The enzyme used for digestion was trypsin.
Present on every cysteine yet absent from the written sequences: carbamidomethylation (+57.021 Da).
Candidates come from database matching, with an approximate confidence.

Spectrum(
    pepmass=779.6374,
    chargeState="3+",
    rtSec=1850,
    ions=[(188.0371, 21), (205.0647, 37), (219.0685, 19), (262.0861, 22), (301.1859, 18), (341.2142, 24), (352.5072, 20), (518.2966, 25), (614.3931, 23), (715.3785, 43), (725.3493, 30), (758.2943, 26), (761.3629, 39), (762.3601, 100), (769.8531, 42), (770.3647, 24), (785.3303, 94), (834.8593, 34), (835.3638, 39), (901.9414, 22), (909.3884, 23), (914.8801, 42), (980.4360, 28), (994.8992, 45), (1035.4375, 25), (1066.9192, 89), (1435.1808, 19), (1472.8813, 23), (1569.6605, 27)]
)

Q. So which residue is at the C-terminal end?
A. K = lysine.

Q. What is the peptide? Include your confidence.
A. GM[+15.9949]GSCCVSGCGDIAM[+15.9949]DEENKK
Confidence: near certain
Not ruled out: none

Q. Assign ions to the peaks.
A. b2 at 205.0647; b3 at 262.0861; y4 at 518.2966; y6 at 762.3601; y14(2+) at 785.3303; y15(2+) at 834.8593; y15(2+) M+1 at 835.3638; y7 at 909.3884; y16(2+) at 914.8801; y8 at 980.4360; y17(2+) at 994.8992; y19(2+) at 1066.9192; y14 at 1569.6605

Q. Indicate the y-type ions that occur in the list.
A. y4, y6, y7, y8, y14, y15, y16, y17 and y19.